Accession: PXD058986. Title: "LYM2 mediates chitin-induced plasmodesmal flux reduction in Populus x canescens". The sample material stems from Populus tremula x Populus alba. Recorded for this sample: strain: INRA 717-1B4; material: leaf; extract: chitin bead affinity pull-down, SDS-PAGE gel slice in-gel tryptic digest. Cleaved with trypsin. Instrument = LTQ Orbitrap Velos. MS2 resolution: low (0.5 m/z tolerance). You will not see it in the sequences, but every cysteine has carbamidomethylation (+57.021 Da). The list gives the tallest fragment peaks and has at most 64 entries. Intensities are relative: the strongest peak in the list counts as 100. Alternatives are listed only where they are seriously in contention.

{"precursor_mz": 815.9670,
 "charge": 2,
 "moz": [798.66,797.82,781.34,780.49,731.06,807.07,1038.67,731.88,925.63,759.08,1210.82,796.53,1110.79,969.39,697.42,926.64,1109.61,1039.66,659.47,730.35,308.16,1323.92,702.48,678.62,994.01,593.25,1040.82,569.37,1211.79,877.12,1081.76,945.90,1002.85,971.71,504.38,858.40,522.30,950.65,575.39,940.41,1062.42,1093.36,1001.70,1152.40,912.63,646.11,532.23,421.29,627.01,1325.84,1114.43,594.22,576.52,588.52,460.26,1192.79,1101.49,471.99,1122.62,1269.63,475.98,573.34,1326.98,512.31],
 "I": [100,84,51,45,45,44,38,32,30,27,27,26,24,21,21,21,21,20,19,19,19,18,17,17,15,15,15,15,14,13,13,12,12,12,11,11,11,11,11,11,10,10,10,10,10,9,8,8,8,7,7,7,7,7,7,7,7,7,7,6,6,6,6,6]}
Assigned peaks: 308.16 b3, 421.29 b4, 504.38 b5-H2O, 512.31 y4, 522.30 b5, 569.37 y5, 575.39 b6-H2O, 593.25 b6, 594.22 b6 M+1, 697.42 y6, 796.53 y7, 807.07 p-H2O++, 925.63 y8, 926.64 y8 M+1, 1038.67 y9, 1039.66 y9 M+1, 1109.61 y10, 1192.79 y11-H2O, 1210.82 y11, 1211.79 y11 M+1, 1323.92 y12, 1325.84 b13-H2O, 1326.98 b13-H2O M+1
Possible peptides:
1) PPILTALEVQGHSIR, secure, 99%
Calculated mass: 1629.9202 Da
Matched intensity: 34%
Cleavages seen: 9 of 14
Specificity: one end was not made by the enzyme